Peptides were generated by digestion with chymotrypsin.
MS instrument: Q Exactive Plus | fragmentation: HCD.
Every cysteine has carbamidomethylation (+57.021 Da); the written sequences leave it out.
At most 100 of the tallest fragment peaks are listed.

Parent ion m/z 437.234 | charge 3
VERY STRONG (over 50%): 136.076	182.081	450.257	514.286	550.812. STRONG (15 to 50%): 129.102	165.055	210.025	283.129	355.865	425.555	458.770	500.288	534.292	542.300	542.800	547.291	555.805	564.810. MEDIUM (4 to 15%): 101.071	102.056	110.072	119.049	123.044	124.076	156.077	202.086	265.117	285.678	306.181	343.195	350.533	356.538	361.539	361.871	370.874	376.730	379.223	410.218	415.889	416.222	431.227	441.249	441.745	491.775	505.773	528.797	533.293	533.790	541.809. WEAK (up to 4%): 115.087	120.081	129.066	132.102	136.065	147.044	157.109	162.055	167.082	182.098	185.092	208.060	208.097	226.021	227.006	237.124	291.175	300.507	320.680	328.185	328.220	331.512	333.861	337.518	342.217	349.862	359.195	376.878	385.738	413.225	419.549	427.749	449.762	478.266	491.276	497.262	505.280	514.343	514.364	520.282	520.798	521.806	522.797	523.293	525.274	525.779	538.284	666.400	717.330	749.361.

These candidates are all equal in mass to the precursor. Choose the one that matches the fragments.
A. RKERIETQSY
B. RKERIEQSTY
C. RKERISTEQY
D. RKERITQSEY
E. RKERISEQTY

E, sequence RKERISEQTY. Looking at matched b and y ions, we get 4 for A, 6 for B, 5 for C, 5 for D and 8 for E.

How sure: confident, 99%
Annotation: y1 at 182.081, y2 at 283.129, b4++ at 285.678, b5++ at 342.217, b6++ at 385.738, b7++ at 450.257, b8++ at 514.286, b9++ at 564.810, y2-H2O at 265.117, b5-NH3 at 666.400, b6-H2O++ at 376.730, b7-H2O++ at 441.249, b7-NH3++ at 441.745, b8-H2O++ at 505.280, b8-NH3++ at 505.773, b9-H2O++ at 555.805, precursor-H2O+++ at 431.227, imm Q at 101.071, imm E at 102.056, imm Y at 136.076